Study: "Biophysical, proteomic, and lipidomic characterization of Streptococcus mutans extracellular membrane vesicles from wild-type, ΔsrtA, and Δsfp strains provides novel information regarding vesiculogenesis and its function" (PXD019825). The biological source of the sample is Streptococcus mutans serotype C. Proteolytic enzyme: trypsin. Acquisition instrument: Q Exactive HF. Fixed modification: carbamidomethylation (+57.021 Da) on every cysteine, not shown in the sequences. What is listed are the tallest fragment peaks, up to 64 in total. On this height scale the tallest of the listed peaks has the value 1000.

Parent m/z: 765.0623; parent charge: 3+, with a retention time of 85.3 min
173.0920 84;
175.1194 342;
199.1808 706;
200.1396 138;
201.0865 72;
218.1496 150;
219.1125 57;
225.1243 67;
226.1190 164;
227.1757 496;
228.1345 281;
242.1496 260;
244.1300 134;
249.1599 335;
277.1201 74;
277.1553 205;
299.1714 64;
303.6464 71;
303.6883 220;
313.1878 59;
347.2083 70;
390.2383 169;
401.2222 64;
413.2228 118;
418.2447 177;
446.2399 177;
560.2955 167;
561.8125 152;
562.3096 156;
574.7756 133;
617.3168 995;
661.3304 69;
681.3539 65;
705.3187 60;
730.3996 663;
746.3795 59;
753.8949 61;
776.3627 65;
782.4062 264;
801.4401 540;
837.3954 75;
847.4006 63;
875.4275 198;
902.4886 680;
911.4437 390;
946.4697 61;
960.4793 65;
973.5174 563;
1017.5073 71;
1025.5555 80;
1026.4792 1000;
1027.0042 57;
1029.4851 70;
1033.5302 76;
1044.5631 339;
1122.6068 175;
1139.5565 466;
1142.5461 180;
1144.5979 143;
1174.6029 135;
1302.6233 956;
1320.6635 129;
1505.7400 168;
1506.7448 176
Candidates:
1. GGIFAVDKGQFEAATALGFTHR - 99%
Modified residues: none
Theoretical neutral mass: 2292.1651 Da
Source protein: ABC transporter substrate-binding protein/permease (IGS65_006610, A0AAX1K1S9)
Location: 399-420
Precursor neutral mass: 2292.165 Da
Residues the ladder does not order: G1-I3, F4-A5, V6-K8, G9-Q10, F11-E12, T20-H21
Ion assignments: 617.32 = y5; 902.49 = y8; 730.40 = y6; 973.52 = b10; 801.44 = y7; 175.12 = y1; 1044.56 = y10; 228.13 = b3; 782.41 = b16²⁺; 242.15 = internal ALG; 418.24 = a5; 446.24 = b5; 1506.74 = y14 13C; 1505.74 = y14; 560.30 = y4; 200.14 = a3; 244.13 = internal DK; 1320.66 = b13; 413.22 = y3; 173.09 = internal AT; 1033.53 = y19²⁺; 277.12 = internal FE; 201.09 = internal EA; 401.22 = y7²⁺; 219.11 = internal FA